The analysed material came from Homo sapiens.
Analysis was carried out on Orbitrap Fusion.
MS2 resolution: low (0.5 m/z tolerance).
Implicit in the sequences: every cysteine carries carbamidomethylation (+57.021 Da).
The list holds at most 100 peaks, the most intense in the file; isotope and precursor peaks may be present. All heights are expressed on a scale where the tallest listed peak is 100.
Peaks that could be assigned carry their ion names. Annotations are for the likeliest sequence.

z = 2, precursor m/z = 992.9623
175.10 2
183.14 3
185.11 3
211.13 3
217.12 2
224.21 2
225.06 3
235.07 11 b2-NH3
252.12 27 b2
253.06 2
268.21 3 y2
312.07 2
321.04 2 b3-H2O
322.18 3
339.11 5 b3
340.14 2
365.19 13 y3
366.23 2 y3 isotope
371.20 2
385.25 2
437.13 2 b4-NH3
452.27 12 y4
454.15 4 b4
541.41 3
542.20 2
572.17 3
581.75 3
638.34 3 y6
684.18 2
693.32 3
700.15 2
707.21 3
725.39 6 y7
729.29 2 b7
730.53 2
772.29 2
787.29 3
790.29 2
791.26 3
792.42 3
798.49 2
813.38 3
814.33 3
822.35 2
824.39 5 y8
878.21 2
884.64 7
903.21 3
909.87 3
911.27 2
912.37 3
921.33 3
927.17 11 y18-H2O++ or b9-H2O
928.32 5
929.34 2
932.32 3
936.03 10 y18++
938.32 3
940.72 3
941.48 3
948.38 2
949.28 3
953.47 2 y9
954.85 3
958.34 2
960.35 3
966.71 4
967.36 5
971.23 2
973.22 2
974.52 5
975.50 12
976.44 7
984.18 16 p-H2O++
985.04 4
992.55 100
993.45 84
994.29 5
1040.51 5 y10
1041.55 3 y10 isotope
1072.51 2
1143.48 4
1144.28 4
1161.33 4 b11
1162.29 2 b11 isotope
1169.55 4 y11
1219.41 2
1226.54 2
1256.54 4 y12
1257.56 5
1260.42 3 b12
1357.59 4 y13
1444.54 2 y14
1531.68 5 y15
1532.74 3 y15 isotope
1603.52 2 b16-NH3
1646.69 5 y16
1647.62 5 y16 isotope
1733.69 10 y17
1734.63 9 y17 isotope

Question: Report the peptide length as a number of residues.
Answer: Length: 19 residues.

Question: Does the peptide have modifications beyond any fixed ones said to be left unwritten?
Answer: Yes, it carries a heavy SILAC label on K19.

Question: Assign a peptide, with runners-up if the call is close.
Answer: NHSDSSTSESEVSSVSPLK[+8.0142]
Probability: 0.99